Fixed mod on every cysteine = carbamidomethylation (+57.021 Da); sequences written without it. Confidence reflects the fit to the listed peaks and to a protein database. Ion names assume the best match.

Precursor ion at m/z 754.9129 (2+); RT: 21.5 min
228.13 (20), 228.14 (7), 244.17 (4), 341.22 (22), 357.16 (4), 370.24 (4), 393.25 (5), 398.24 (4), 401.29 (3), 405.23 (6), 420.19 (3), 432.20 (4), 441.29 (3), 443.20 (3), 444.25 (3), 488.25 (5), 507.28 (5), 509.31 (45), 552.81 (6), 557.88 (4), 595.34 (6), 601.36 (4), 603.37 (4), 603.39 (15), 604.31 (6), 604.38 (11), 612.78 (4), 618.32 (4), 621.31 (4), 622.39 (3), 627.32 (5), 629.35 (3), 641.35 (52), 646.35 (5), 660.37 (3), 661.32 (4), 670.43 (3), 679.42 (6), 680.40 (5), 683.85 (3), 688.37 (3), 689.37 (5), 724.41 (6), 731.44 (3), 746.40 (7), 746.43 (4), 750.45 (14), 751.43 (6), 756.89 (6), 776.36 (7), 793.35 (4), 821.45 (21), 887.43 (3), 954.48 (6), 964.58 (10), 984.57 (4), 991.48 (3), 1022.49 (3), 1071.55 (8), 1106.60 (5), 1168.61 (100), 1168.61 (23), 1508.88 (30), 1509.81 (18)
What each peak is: 393.25 y3 +FVK | 603.39 y5 +PL | 821.45 y7 +AM[+15.9949] | 1071.55 y9 +SY | 1168.61 y10 +P | 641.35 y11++ +L | 228.13 b2 +LN | 341.22 b3 +L | 688.37 b6 +PSY | 689.37 y12-H2O++ | 660.37 a6 | 746.40 precursor-NH3++
Peptide matches: {"LNLPSYAM[+15.9949]PLFVK": "high, 99%"}
Formula: C72H113N15O18S | Calculated monoisotopic mass: 1507.8109 Da | Precursor error: +0.2 ppm | Matched intensity: 43% | Bond coverage: 6 of 12 | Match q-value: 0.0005 | Species: Saccharomyces cerevisiae | Measured neutral mass: 1507.811 Da

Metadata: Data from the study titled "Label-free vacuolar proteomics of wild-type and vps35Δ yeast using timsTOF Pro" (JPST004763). The material is from Saccharomyces cerevisiae. Sample conditions: strain: BY4741; material: isolated vacuoles; genotype: wild type; time: stationary phase. Proteolytic enzyme: trypsin. Source instrument: timsTOF Pro.